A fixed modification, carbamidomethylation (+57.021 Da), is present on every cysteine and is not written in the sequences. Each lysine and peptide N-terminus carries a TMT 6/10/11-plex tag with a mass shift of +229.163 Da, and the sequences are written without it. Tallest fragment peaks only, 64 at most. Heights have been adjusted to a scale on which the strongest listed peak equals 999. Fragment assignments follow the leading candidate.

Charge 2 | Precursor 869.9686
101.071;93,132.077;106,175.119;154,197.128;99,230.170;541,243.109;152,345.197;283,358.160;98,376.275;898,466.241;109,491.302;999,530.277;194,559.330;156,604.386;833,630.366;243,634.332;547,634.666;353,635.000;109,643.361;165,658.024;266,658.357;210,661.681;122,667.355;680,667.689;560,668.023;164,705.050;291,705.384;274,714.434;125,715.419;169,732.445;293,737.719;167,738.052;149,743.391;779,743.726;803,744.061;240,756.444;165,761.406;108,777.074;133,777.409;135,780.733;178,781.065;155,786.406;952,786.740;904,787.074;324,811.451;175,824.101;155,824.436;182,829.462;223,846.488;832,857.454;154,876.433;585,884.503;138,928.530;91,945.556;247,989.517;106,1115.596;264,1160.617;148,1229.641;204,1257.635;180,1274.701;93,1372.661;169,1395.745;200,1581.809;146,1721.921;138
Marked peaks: 101.07 = immonium Q; 175.12 = y1; 230.17 = whole tag; 345.20 = b1; 466.24 = y3; 530.28 = b3; 643.36 = b4; 756.44 = b5; 884.50 = b6
Top candidate: DGQILQFIEQYR
How sure: fairly high
Mods: only the fixed ones
Chemical formula: C76[13C]4H124N19[15N]O23
Calculated monoisotopic mass: 1737.9253 Da
Explained intensity: 10%

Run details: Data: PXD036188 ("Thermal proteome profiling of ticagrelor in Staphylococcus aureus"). Sample organism: Staphylococcus aureus. Sample conditions: tmt mix: ticagrelor doses and temperatures (2D thermal proteome profiling). enzyme=trypsin. Instrument used: Q Exactive.